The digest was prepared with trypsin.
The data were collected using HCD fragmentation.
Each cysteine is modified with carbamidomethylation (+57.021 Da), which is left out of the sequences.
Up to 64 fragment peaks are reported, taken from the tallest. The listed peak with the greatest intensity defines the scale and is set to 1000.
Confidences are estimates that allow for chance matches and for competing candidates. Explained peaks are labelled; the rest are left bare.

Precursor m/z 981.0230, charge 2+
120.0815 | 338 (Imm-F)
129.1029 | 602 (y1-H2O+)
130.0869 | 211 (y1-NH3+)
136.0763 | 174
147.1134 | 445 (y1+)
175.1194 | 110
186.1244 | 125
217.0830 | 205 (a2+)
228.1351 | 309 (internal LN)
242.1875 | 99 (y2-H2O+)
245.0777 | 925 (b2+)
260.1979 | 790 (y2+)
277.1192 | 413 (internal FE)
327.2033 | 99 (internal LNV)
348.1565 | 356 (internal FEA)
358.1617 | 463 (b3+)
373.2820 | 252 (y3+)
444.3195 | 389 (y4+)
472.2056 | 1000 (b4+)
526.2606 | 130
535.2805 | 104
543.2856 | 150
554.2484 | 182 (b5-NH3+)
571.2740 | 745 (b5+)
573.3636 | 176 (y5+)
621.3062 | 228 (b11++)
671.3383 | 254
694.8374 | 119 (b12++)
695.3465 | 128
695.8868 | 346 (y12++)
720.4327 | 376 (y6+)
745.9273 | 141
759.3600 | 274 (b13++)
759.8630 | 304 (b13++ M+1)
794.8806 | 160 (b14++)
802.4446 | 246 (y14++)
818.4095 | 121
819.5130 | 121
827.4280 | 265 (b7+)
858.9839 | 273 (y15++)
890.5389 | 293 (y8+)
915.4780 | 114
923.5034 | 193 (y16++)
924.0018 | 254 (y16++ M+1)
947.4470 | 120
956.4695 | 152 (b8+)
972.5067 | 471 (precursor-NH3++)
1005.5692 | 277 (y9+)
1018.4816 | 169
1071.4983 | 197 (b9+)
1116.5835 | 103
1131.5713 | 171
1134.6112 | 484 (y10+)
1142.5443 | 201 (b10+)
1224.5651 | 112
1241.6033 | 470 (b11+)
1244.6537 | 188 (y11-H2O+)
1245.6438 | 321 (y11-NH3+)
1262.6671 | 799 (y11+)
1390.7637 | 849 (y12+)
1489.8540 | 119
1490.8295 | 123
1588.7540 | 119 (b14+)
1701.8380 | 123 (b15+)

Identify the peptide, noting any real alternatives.
DELNVKQEDAVFEAILK
Conf.: 0.99
Lower-ranked matches: n/a

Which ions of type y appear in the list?
y1, y2, y3, y4, y5, y6, y8, y9, y10, y11, y12, y14, y15 and y16.

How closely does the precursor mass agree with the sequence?
The calculated m/z comes out at 981.0149, for an error of +8.2 ppm.

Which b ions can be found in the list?
b2, b3, b4, b5, b7, b8, b9, b10, b11, b12, b13, b14 and b15.

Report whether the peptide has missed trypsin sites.
missed=1; after K6.